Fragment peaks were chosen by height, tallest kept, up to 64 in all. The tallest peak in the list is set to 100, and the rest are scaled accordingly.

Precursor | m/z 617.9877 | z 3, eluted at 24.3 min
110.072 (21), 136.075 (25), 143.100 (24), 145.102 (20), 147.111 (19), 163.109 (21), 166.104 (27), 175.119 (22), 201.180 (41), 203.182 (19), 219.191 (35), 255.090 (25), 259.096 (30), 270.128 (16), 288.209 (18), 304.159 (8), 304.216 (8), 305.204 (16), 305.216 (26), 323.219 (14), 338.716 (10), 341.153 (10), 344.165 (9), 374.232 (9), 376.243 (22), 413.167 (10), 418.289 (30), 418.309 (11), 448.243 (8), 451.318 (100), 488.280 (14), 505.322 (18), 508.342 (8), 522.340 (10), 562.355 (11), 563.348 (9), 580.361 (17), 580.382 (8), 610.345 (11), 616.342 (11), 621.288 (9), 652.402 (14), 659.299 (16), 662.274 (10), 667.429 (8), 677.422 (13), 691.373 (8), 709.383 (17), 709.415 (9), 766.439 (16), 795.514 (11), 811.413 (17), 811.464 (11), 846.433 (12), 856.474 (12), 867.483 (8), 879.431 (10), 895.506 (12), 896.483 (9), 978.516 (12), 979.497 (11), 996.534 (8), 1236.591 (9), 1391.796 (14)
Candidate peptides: {"[iTRAQ8plex]-ISFNETFEEK[iTRAQ8plex]": "confident, 99%"}
Modified residues: an iTRAQ 8-plex tag on the N-terminus and an iTRAQ 8-plex tag on K10 | Elemental formula: C70[13C]14H130N18[15N]2O26 | Explained intensity: 25% | Cleavages seen: 8 of 9 | Protein's organism: Arachis hypogaea
Ion assignments: 418.289 is b1, 451.318 is y1, 505.322 is b2, 562.355 is y2-18, 580.361 is y2, 652.402 is b3, 709.415 is y3, 766.439 is b4, 856.474 is y4, 978.516 is b6-18, 979.497 is b6-17, 996.534 is b6

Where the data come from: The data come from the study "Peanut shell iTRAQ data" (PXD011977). The sample originates from Arachis hypogaea. Recorded for this sample: run type: fraction series; material: shell; extract: high-pH reversed-phase peptide fraction; itraq channels: mixed treatment conditions. The sample was digested using trypsin. What were the spectra measured on? TripleTOF 5600.